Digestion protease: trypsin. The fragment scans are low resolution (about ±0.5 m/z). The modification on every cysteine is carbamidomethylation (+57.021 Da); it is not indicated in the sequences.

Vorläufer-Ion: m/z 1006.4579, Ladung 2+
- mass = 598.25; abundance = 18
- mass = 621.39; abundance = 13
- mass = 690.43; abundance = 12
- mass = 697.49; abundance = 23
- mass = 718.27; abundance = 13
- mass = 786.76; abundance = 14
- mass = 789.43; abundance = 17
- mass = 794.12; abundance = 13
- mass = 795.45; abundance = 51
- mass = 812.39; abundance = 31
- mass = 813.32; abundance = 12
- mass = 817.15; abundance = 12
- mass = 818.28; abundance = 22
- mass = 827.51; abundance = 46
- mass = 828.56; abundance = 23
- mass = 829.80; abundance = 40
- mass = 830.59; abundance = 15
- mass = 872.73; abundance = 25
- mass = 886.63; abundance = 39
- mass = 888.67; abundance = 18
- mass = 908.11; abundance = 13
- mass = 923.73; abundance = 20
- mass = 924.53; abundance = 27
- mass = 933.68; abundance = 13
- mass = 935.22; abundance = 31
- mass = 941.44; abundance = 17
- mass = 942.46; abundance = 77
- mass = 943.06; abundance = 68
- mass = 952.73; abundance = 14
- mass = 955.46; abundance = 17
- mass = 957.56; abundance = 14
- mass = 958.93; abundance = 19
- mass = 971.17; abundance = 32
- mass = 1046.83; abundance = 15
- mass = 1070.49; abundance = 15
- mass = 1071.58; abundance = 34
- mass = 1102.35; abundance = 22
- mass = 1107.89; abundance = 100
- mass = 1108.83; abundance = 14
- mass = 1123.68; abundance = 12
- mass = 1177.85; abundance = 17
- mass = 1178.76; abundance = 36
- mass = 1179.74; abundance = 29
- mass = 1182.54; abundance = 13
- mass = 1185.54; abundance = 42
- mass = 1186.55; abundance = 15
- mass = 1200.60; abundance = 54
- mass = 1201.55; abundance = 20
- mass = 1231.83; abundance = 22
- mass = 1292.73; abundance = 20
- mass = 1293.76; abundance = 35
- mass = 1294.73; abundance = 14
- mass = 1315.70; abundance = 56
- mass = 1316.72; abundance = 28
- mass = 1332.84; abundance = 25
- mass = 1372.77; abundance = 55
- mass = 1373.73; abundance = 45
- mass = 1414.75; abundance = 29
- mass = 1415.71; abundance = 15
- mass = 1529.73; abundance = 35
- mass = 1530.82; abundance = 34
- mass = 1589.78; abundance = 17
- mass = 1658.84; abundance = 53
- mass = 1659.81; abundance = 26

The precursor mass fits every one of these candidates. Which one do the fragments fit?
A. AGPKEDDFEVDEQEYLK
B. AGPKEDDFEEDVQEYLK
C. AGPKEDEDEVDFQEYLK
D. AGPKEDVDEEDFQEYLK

D, peptide AGPKEDVDEEDFQEYLK.

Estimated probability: 0.99
Annotated peaks: y(7) or y(15)++ = 942.46; y(10) = 1315.70; y(9) = 1200.60; y(13) = 1658.84; b(14)++ or b(8)-NH3 = 795.45; y(6) = 827.51; b(11) = 1185.54; y(13)++ = 829.80; y(12) = 1529.73; y(8) = 1071.58; y(12) 13C = 1530.82; y(16)++ = 971.17; b(8) = 812.39; y(11) = 1414.75; y(10) 13C = 1316.72; y(7)-H2O or b(9)-NH3 = 924.53; y(13) 13C = 1659.81; y(6) 13C = 828.56; b(7) = 697.49; y(9) 13C = 1201.55; b(6) = 598.25; b(14) = 1589.78; b(9) = 941.44; b(10) = 1070.49; y(11) 13C = 1415.71; b(11) 13C = 1186.55; b(16)++ or y(15)-H2O++ = 933.68; b(8) 13C = 813.32